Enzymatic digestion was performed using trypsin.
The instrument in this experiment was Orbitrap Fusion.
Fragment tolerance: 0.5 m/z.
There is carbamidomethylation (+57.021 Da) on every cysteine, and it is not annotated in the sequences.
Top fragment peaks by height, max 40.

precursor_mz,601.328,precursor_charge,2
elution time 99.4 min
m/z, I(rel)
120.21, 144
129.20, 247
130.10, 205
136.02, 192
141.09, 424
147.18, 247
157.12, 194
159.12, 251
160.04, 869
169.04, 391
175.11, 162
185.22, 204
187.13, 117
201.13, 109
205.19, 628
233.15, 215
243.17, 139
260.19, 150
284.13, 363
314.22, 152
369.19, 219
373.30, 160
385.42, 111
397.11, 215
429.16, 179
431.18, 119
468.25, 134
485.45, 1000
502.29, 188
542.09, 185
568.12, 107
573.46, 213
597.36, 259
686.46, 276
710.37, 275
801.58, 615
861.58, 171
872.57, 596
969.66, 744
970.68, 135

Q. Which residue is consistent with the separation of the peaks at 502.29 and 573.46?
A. The gap equals 71.17 and corresponds to alanine (A), which has a residue mass of 71.04.

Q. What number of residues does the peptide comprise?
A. Its length is 11 residues.

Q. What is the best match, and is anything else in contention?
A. {"MTPADLAELLK": 0.99}

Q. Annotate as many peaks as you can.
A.
  129.20 y1-H2O
  147.18 y1
  205.19 a2
  233.15 b2
  260.19 y2
  373.30 y3
  485.45 y9^2
  502.29 y4
  573.46 y5
  686.46 y6
  801.58 y7
  872.57 y8
  969.66 y9
  970.68 y9 M+1

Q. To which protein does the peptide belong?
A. Arginine--tRNA ligase (argS, Q9X5M0), residues 1 to 11.

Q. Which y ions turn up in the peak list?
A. y1, y2, y3, y4, y5, y6, y7, y8 and y9.

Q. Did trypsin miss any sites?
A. None present.

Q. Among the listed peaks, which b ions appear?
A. b2.